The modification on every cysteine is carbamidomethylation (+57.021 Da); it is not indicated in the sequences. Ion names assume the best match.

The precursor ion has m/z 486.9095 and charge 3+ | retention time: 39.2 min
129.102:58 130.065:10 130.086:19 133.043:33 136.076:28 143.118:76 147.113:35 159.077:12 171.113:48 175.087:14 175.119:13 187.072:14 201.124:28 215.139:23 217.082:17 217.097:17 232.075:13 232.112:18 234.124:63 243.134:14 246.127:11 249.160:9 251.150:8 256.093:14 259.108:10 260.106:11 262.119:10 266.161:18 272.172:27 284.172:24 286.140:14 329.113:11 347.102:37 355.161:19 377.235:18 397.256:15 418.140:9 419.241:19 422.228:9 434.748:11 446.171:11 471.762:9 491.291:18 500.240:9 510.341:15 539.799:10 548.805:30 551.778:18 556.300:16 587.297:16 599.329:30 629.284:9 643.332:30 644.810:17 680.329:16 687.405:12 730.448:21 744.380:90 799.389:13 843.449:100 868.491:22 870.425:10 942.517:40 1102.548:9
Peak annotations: [(175.12, "y1 +R"), (272.17, "y2 +P"), (419.24, "y3 +F"), (556.30, "y4 +H"), (643.33, "y5 +S"), (744.38, "y6 +T"), (843.45, "y7 +V"), (422.23, "y7^2+"), (942.52, "y8 +V"), (471.76, "y8^2+"), (1102.55, "y9 +C"), (551.78, "y9^2+"), (587.30, "y10^2+ +A"), (644.81, "y11^2+ +D"), (680.33, "y12^2+ +A"), (171.11, "b2 +VA"), (286.14, "b3 +D"), (143.12, "a2"), (347.10, "internal-DAC"), (418.14, "internal-ADAC"), (446.17, "internal-DACV"), (133.04, "Imm-C(cam)")]
Top candidate: VADACVVTSHFPR (99%)
Mods: only the fixed ones
Molecular formula: C63H99N19O19S
Theoretical neutral mass: 1457.7085 Da
Precursor mass error: -1.3 ppm
Intensity explained: 46%
Backbone bonds with an ion: 12 of 12
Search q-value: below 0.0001
Taxon: Sulfurospirillum multivorans
Residues the ladder does not order: none

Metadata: Species in the dataset: Sulfurospirillum multivorans and Sulfurospirillum cavolei NBRC 109482. Recorded for this sample: material: cells; extract: crude extract, short SDS gel cleanup. The protein sample was treated with trypsin for digestion. The fragmentation method was HCD, and the measurements were made on Orbitrap Fusion.